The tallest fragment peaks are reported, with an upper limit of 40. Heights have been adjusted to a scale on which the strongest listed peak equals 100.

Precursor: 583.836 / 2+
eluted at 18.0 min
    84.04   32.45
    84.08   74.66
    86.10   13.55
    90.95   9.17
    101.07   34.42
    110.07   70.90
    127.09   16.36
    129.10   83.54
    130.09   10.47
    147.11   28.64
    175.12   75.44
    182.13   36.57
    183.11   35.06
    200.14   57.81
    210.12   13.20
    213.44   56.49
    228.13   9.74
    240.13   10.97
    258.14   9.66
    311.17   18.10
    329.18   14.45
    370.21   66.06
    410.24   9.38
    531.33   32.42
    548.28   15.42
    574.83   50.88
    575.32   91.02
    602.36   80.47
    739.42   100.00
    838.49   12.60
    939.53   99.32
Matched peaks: immonium Q-NH3 at 84.04; immonium K-NH3 at 84.08; immonium L/I at 86.10; a1 at 101.07; immonium H at 110.07; y1 at 175.12; a2 at 200.14; b2-H2O at 210.12; b2 at 228.13; b3-H2O at 311.17; b3 at 329.18; y6(2+) at 370.21; b4-H2O at 410.24; y4 at 531.33; b5-NH3 at 548.28; precursor-H2O(2+) at 574.83; precursor-NH3(2+) at 575.32; y5 at 602.36; y6 at 739.42; y7 at 838.49; y8 at 939.53
Best match: QVTVHALKDR
Chance of being right: 0.99
PTMs: none
Calculated monoisotopic mass: 1165.6568 Da
Intensity explained: 77%
Bond coverage: 6 of 9
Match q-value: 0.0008
From protein: Filamin-A (DPMN_032751, A0A9D4RKE0)
Species: Dreissena polymorpha
Precursor neutral mass: 1165.657 Da
Stretches of unproven order: Q1-V2, L7-D9

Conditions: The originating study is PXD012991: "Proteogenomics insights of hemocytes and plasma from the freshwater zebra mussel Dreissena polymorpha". Organism: Dreissena polymorpha. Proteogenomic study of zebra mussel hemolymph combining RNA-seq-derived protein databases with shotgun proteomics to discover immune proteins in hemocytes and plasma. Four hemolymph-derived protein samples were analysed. The proteins underwent trypsin digestion. Run on Q Exactive.